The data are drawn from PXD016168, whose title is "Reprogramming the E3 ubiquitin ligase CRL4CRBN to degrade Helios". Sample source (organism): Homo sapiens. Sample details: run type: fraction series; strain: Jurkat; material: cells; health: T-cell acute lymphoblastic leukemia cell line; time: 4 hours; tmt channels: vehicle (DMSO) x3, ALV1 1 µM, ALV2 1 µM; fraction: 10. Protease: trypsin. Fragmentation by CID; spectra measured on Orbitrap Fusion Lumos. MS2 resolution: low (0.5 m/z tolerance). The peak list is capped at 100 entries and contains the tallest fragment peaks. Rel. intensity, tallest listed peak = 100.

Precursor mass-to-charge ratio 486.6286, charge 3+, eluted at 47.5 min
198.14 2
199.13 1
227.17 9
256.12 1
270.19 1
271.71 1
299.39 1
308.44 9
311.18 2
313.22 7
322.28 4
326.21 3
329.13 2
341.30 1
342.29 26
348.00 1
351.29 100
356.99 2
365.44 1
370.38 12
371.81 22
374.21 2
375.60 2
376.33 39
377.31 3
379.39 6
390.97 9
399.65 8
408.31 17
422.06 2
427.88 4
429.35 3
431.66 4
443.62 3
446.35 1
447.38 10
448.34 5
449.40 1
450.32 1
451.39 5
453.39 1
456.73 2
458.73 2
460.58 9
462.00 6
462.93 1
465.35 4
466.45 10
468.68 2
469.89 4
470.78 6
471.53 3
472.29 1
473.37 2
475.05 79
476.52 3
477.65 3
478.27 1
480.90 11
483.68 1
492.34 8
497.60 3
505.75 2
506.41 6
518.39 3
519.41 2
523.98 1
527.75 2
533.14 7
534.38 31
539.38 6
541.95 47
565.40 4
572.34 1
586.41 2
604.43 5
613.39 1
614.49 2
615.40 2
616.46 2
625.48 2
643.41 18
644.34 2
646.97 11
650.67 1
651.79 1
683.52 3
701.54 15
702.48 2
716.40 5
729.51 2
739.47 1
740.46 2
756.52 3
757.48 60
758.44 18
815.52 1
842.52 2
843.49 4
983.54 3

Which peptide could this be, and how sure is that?
[+229.1629]-AQLTNPEVK[+229.1629]
ID confidence: 99%

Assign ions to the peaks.
376.33 is y1 | 475.05 is y2 | 604.43 is y3 | 701.54 is y4 | 351.29 is y4 2+ | 408.31 is y5 2+ | 429.35 is b2 | 643.41 is b4 | 757.48 is b5 | 983.54 is b7 | 492.34 is b7 2+ | 541.95 is b8 2+ | 586.41 is y3-H2O | 342.29 is y4-H2O 2+ | 370.38 is b5-H2O 2+ | 480.90 is p-H2O 3+ | 377.31 is y1 isotope | 644.34 is b4 isotope | 702.48 is y4 isotope | 758.44 is b5 isotope

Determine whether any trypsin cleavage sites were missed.
No.